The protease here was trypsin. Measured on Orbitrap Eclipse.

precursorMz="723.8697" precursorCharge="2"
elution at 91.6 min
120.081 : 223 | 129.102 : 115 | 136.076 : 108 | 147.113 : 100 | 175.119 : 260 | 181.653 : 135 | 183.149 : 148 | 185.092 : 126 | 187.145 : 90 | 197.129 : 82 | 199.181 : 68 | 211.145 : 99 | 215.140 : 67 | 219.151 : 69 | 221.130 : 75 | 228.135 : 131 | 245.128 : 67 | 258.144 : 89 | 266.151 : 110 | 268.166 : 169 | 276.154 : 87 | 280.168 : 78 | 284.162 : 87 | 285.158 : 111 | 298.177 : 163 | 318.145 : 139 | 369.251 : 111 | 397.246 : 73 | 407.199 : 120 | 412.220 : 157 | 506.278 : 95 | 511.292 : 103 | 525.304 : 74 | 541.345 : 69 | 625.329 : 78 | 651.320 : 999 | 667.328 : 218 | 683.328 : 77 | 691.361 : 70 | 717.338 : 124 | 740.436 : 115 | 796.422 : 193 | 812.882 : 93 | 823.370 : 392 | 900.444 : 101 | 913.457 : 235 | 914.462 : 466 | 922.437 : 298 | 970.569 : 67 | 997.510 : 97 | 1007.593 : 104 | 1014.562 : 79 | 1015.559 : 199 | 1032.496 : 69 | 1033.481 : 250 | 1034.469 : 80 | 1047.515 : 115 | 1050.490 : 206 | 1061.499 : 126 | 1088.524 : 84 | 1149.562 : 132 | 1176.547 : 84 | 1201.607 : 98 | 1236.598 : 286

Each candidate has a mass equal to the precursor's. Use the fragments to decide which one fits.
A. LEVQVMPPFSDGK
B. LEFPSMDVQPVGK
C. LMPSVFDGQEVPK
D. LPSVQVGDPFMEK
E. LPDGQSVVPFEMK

Answer: D (LPSVQVGDPFMEK).

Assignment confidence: 99%
Assignments:
| m/z | ion |
|---|---|
| 120.08 | imm F |
| 129.10 | y(1)-H2O+ |
| 147.11 | y(1)+ |
| 183.15 | a(2)+ |
| 185.09 | internal PS |
| 211.15 | b(2)+ |
| 228.14 | internal VQ |
| 245.13 | internal PF |
| 258.14 | y(2)-H2O+ |
| 266.15 | internal PSV-H2O |
| 276.15 | y(2)+ |
| 280.17 | b(3)-H2O+ |
| 284.16 | internal PSV |
| 285.16 | internal QVG |
| 298.18 | b(3)+ |
| 369.25 | a(4)+ |
| 397.25 | b(4)+ |
| 407.20 | y(3)+ |
| 412.22 | internal PSVQ |
| 511.29 | internal PSVQV |
| 525.30 | b(5)+ |
| 651.32 | y(5)+ |
| 667.33 | y(12)++ |
| 796.42 | b(8)+ |
| 823.37 | y(7)+ |
| 922.44 | y(8)+ |
| 1032.50 | y(9)-H2O+ |
| 1050.49 | y(9)+ |
| 1149.56 | y(10)+ |
| 1236.60 | y(11)+ |